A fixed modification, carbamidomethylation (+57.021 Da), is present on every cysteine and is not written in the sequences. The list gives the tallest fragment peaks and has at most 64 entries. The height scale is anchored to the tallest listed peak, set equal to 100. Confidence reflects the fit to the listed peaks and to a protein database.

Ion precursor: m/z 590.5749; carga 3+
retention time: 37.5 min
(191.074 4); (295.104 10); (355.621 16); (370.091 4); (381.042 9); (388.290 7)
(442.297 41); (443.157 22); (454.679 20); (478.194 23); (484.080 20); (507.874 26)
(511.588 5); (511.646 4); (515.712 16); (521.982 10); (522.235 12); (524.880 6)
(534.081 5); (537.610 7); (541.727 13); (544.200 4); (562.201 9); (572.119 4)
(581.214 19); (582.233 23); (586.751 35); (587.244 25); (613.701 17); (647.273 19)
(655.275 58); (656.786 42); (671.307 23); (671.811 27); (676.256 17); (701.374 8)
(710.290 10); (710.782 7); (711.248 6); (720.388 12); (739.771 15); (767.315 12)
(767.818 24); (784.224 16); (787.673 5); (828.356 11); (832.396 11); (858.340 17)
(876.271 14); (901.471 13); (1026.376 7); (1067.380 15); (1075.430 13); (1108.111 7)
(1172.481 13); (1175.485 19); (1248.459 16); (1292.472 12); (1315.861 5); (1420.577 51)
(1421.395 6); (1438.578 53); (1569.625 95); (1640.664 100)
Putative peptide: EAMEHPY(+79.97)FY(+79.97)PVVK, probability 99%
Modifications: phosphorylation on Y7 and phosphorylation on Y9
Calculated mass: 1768.6973 Da
Precursor mass error: +3.1 ppm
Intensity explained: 43%
Bonds covered: 8 of 12
Source protein: Casein kinase II subunit alpha' (CSNK2A2, P19784)
Position in protein: 318-330
Taxon: Homo sapiens
Measured neutral mass: 1768.703 Da
Fragment annotation:
(191.074 4) [?]; (295.104 10) [?]; (355.621 16) [?]; (370.091 4) [?]; (381.042 9) [?]; (388.290 7) [?]
(442.297 41) [y4]; (443.157 22) [b4-H2O]; (454.679 20) [?]; (478.194 23) [?]; (484.080 20) [?]; (507.874 26) [?]
(511.588 5) [?]; (511.646 4) [?]; (515.712 16) [?]; (521.982 10) [?]; (522.235 12) [?]; (524.880 6) [?]
(534.081 5) [?]; (537.610 7) [?]; (541.727 13) [?]; (544.200 4) [?]; (562.201 9) [?]; (572.119 4) [?]
(581.214 19) [?]; (582.233 23) [?]; (586.751 35) [y8 2+]; (587.244 25) [?]; (613.701 17) [?]; (647.273 19) [?]
(655.275 58) [y9 2+]; (656.786 42) [?]; (671.307 23) [?]; (671.811 27) [?]; (676.256 17) [?]; (701.374 8) [?]
(710.290 10) [?]; (710.782 7) [y10-H2O 2+]; (711.248 6) [?]; (720.388 12) [?]; (739.771 15) [?]; (767.315 12) [?]
(767.818 24) [?]; (784.224 16) [?]; (787.673 5) [?]; (828.356 11) [?]; (832.396 11) [y6]; (858.340 17) [?]
(876.271 14) [?]; (901.471 13) [?]; (1026.376 7) [?]; (1067.380 15) [b8-H2O]; (1075.430 13) [y7]; (1108.111 7) [?]
(1172.481 13) [y8]; (1175.485 19) [?]; (1248.459 16) [?]; (1292.472 12) [?]; (1315.861 5) [?]; (1420.577 51) [y10-H2O]
(1421.395 6) [?]; (1438.578 53) [y10]; (1569.625 95) [y11]; (1640.664 100) [y12]

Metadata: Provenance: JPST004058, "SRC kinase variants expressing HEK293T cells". Species sampled: Homo sapiens. Sample conditions: strain: HEK293T; material: cell lysate; extract: TiO2 phosphopeptide enrichment. For digestion, trypsin was used.